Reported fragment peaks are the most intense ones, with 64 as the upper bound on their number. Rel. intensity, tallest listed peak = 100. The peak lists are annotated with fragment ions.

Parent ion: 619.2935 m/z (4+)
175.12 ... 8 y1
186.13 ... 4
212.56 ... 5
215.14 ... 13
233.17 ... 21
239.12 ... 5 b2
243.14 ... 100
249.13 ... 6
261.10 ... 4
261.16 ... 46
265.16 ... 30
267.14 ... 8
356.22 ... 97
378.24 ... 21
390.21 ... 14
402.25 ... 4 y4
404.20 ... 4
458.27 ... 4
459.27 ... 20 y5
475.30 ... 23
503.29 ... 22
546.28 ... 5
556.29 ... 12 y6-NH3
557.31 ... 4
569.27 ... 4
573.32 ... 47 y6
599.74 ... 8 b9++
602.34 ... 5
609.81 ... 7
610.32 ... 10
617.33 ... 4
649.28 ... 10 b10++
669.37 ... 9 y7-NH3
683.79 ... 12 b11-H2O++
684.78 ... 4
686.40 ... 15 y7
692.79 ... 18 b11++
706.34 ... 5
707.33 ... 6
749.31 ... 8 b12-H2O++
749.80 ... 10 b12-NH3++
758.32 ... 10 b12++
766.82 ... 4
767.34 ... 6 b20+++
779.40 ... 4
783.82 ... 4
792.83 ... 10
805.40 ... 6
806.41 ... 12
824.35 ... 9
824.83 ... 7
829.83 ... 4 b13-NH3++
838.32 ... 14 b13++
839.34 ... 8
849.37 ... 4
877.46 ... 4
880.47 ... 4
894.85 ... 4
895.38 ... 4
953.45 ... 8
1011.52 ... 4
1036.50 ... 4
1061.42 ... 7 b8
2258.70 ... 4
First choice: HTDEMFWNHVSMC[Carbamidomethyl]ILNGGGIR (very high)
Elemental formula: C106H160N32O31S3
Monoisotopic mass: 2473.1089 Da
Bond coverage: 12 of 20
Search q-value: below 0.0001
Order not fixed by the main ion series: H1-T2, D3-N8, G18-I20

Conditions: The biological source of the sample is Homo sapiens. Digestion: trypsin. Instrument: Q Exactive (fragmentation by HCD).